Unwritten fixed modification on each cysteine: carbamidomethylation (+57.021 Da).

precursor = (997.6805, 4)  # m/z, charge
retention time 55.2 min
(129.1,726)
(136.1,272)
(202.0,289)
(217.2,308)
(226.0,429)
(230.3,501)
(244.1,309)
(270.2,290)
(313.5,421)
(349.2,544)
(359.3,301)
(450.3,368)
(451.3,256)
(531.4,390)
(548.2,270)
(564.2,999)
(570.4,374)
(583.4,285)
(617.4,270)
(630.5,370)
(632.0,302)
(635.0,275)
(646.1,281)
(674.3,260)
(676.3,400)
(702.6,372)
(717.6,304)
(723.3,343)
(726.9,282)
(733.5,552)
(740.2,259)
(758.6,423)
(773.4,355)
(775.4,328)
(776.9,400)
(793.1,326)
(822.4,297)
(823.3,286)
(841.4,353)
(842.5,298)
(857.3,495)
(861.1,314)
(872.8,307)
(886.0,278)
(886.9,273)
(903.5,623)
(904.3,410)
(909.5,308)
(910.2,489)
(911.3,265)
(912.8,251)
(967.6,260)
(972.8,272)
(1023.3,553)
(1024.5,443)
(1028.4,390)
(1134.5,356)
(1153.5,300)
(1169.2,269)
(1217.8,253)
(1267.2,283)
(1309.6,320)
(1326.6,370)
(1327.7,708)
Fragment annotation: 270.2 (b3-H2O), 349.2 (y3), 450.3 (y4), 531.4 (b5), 564.2 (y5), 617.4 (b11 2+), 775.4 (b7), 822.4 (y7), 903.5 (b8), 904.3 (b8 isotope), 909.5 (y8), 967.6 (b18 2+), 1024.5 (y9), 1028.4 (y18 2+), 1153.5 (y10), 1217.8 (b22 2+), 1327.7 (y12)
Match: VSTKDDEQSNEDNATANNQKDENISSEN[+0.9840]SEENTSDK, probability 0.15; or VSTKDDEQSNEDNATANNQKDENISSENSEENTSDK via the M+1 peak, probability 0.15; or VSTKDDEQSNEDN[+0.9840]ATANNQKDENISSENSEENTSDK, probability 0.15; or VSTKDDEQSNEDNATANN[+0.9840]QKDENISSENSEENTSDK, probability 0.10; or something else, probability 0.45
Observed mass: 3986.693 Da

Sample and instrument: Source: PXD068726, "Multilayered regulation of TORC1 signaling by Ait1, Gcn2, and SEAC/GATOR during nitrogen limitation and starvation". Sampled organism(s): Saccharomyces cerevisiae. The sample was digested using trypsin. Instrument of acquisition: Orbitrap Fusion Lumos. Fragments were measured at unit resolution, so match them within 0.5 m/z.